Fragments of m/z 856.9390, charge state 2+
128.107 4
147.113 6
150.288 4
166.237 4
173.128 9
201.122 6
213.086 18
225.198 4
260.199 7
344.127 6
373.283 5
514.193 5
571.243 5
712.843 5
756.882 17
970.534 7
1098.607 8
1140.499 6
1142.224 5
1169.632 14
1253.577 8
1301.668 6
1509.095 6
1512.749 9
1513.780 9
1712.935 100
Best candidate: VTPDMAQMDHTLIIK
Chance of being right: 99%
PTMs: none
Formula: C74H125N19O23S2
Calculated monoisotopic mass: 1711.8637 Da
Ions assigned:
  147.11 y1
  173.13 a2
  201.12 b2
  260.20 y2
  344.13 internal PDM
  373.28 y3
  756.88 y13²⁺
  970.53 y8
  1098.61 y9
  1169.63 y10
  1512.75 y13

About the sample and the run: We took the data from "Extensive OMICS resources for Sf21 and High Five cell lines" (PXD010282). Organisms in this study: Spodoptera frugiperda and Trichoplusia ni. Recorded for this sample: strain: High Five; material: cells; extract: tryptic peptides, high pH reversed-phase prefractionated; method: MaxQuant Andromeda peak list, HCD FTMS. Protease: trypsin. Fragments with a clear isotope pattern were recalculated as singly charged ions.